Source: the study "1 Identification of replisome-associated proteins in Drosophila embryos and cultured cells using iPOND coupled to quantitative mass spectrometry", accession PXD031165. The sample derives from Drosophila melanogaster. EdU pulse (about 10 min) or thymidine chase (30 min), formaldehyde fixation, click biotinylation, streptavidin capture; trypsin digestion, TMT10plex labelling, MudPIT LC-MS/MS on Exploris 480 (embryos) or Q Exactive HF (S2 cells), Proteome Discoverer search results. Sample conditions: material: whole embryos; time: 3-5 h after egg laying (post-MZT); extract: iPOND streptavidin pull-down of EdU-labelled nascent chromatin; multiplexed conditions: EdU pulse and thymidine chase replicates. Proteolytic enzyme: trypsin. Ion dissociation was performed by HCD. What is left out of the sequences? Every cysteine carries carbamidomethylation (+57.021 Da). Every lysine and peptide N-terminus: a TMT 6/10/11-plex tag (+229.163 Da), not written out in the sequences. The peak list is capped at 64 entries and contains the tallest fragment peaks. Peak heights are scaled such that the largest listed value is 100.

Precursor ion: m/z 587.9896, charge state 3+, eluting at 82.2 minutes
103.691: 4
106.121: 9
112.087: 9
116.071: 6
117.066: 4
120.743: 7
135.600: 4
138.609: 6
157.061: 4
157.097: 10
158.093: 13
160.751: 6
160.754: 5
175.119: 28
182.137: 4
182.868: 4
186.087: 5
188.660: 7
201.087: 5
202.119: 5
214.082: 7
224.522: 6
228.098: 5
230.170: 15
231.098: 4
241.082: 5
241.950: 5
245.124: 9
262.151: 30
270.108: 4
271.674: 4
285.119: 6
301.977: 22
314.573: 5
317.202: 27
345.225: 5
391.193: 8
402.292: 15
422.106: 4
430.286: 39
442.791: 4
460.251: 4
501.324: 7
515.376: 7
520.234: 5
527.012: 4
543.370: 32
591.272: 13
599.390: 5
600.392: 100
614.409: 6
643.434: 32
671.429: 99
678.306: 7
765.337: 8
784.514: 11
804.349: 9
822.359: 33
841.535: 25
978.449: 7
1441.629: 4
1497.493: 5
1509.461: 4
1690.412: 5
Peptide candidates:
1. SLLGALGVGSSAEESR, almost certain
Mods: only the fixed ones | Calculated monoisotopic mass: 1760.9471 Da | Precursor mass error: -0.1 ppm | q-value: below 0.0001 | Order taken from the database: none
Fragment ions:
m/z 175.119: y1
m/z 262.151: y2
m/z 391.193: y3
m/z 520.234: y4
m/z 591.272: y5
m/z 678.306: y6
m/z 765.337: y7
m/z 822.359: y8
m/z 978.449: y10
m/z 317.202: b1
m/z 430.286: b2
m/z 543.370: b3
m/z 600.392: b4
m/z 671.429: b5
m/z 784.514: b6
m/z 841.535: b7
m/z 158.093: y1-NH3
m/z 245.124: y2-NH3
m/z 804.349: y8-H2O
m/z 402.292: a2
m/z 515.376: a3
m/z 643.434: a5
m/z 157.097: int(GV)
m/z 201.087: int(AE)
m/z 112.087: imm. R-NH3
m/z 230.170: whole tag